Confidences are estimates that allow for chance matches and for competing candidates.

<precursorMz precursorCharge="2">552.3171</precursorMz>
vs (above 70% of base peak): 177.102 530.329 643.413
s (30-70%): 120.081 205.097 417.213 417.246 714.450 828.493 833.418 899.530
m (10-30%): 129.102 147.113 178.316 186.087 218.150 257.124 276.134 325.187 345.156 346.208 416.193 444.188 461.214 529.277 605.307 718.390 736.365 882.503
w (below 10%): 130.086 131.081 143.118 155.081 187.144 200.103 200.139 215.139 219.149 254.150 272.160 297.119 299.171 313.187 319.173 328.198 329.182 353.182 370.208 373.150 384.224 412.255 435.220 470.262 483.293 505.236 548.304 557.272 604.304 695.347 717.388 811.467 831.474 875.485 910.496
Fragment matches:
m/z 120.08: immonium F
m/z 129.10: y1-H2O
m/z 130.09: y1-NH3
m/z 147.11: y1
m/z 177.10: a2
m/z 186.09: internal AN
m/z 200.10: internal AQ
m/z 200.14: y2-H2O
m/z 205.10: b2
m/z 218.15: y2
m/z 257.12: internal ANA
m/z 276.13: b3
m/z 299.17: internal NAL
m/z 313.19: internal IAQ
m/z 328.20: y3-H2O
m/z 329.18: y3-NH3
m/z 346.21: y3
m/z 370.21: internal ANAL
m/z 373.15: b4-NH3
m/z 384.22: internal IAQA
m/z 412.26: internal NALI
m/z 417.25: y4
m/z 444.19: b5-NH3
m/z 461.21: b5
m/z 530.33: y5
m/z 557.27: b6-NH3
m/z 643.41: y6
m/z 714.45: y7
m/z 811.47: y8-NH3
m/z 828.49: y8
m/z 882.50: y9-NH3
m/z 899.53: y9
Hits:
1) GFANALIAQAK (75%)
2) GFANALLAQAK (25%)
Mass alone cannot separate the I and L versions.
Neutral mass: 1102.620 Da
Probable second peptide in the scan: GITILVADSGR (2+, m/z 551.32): b3 272.16, y3 319.17, y5 505.24, y6 604.30, y7 717.39

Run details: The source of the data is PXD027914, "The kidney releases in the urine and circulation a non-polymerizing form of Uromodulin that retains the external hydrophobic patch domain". Recorded for this sample: organism: Homo sapiens; method: Orbitrap Fusion Lumos, trypsin digest, EThcD. The proteins had been digested by trypsin. Fragmented using HCD.